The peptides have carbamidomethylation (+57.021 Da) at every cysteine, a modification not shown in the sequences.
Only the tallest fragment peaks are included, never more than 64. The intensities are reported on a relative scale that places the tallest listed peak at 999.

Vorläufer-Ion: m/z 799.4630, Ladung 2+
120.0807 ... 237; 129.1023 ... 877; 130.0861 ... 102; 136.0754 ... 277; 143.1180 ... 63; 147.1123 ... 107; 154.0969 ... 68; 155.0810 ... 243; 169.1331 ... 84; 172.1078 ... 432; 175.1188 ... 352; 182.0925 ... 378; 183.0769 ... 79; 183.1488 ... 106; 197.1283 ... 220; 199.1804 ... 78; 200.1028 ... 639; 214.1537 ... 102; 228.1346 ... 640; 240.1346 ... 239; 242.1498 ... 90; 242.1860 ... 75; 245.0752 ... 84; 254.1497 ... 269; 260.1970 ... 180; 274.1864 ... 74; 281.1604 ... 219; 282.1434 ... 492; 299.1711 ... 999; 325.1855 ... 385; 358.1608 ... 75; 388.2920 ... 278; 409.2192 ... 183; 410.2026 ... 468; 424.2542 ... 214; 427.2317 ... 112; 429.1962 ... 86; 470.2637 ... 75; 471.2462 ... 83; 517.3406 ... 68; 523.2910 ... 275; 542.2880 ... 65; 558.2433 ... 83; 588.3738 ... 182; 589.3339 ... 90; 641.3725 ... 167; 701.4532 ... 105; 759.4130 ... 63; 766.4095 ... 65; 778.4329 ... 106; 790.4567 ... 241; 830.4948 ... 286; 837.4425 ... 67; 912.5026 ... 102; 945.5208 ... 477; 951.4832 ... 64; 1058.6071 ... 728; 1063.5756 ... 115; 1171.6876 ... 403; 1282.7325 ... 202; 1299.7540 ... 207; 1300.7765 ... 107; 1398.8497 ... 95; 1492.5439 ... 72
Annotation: 147.1123 y(1), 260.1970 y(2), 388.2920 y(3), 517.3406 y(4), 588.3738 y(5), 701.4532 y(6), 830.4948 y(7), 945.5208 y(8), 1058.6071 y(9), 1171.6876 y(10), 1299.7540 y(11), 200.1028 b(2), 299.1711 b(3), 427.2317 b(4), 129.1023 y(1)-18, 130.0861 y(1)-17, 242.1860 y(2)-18, 1282.7325 y(11)-17, 641.3725 y(11)-18^2+, 182.0925 b(2)-18, 183.0769 b(2)-17, 281.1604 b(3)-18, 282.1434 b(3)-17, 409.2192 b(4)-18, 410.2026 b(4)-17, 523.2910 b(5)-17, 1063.5756 b(10)-18, 172.1078 a(2), 790.4567 parent-18^2+, 214.1537 int. QI-28, 228.1346 int. VQ, 242.1498 int. QI, 245.0752 int. DE, 358.1608 int. LDE, 429.1962 int. DELA, 470.2637 int. QILD, 471.2462 int. ILDE
Best hit: QAVQILDELAEKLK, 0.99
Modifications: none; Formula: C71H124N18O23; Calculated monoisotopic mass: 1596.9087 Da; Matched intensity: 73%; Bonds covered: 12 of 13; Observed mass: 1596.911 Da; Stretches of unproven order: Q1-A2

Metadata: Sample organism: Homo sapiens. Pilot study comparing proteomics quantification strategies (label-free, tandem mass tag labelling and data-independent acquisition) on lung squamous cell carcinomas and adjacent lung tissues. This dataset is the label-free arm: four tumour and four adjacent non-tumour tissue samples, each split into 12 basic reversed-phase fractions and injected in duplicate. Sample conditions: material: lung tissue; clinical group: adjacent non-tumor lung; method: label-free LC-MS/MS, Q Exactive, basic reversed-phase fractionation; fraction: bRPLC fraction 06. The sample was digested using trypsin. Which fragmentation method? HCD.